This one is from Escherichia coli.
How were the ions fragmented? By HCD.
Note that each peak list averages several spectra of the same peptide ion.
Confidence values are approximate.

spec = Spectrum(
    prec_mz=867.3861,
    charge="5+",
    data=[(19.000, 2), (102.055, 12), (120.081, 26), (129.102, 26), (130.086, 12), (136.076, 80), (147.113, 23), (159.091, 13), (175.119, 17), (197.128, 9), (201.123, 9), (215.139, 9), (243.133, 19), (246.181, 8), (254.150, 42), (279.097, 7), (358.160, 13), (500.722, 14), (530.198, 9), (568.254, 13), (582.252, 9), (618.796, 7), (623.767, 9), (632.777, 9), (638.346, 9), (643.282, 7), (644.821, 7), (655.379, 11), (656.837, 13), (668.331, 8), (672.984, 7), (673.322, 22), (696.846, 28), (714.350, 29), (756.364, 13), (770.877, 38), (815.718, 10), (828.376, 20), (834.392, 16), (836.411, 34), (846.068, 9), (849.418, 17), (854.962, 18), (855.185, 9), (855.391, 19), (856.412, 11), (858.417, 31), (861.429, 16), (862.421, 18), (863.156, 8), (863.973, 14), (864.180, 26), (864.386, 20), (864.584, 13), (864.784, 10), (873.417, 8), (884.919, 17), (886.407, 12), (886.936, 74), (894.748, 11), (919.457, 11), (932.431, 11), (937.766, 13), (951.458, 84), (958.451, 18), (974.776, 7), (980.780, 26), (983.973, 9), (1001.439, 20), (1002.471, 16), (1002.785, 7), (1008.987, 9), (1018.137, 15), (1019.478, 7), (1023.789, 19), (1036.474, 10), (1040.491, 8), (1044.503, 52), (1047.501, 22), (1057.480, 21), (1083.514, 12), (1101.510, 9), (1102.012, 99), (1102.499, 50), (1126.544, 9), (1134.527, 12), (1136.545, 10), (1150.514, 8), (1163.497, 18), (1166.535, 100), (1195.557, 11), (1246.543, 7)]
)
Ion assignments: y1+ +K at 147.11 | y2+ +V at 246.18 | y6+ at 638.35 | y11++ at 644.82 | y14++ +DHD at 828.38 | y15++ +I at 884.92 | y16++ +F at 958.45 | y17++ +T at 1008.99 | y17+++ at 672.98 | y22+++ at 894.75 | y23+++ +E at 937.77 | y24+++ +E at 980.78 | y25+++ +E at 1023.79 | y26+++ +T at 1057.48 | b2+ +YD at 279.10 | b4+ +NH at 530.20 | b5+ +L at 643.28 | b6+ +L at 756.36 | b8++ +ED at 500.72 | b9+ +Y at 1163.50 | b9++ at 582.25 | b10++ +T at 632.78 | y1-H2O+ at 129.10 | y1-NH3+ at 130.09 | b10-H2O+ at 1246.54 | b10-H2O++ at 623.77 | prec-NH3^5 at 863.97 | int(LED) at 358.16 | imm(E) at 102.06 | imm(F) at 120.08 | imm(Y) at 136.08 | prec-NH3^5 isotope at 864.18 | prec-NH3^5 2nd isotope at 864.39 | prec-NH3^5 3rd isotope at 864.58
Candidate peptides:
  YDNHLLEDYTEEEFKQM[Oxidation]DTFIDHDRDMTFSYAAVK: 0.99
Calculated monoisotopic mass: 4331.8940 Da; Intensity explained: 31%; Bond coverage: 18 of 34; From protein: Ribonucleoside-diphosphate reductase 1 subunit alpha (nrdA, P00452); Position in protein: 115-149; Protein's organism: Escherichia coli; Residues whose order the peaks leave open: Y1-D2, N3-H4, E7-D8, F14-D18, D22-D24, R25-F29, S30-A33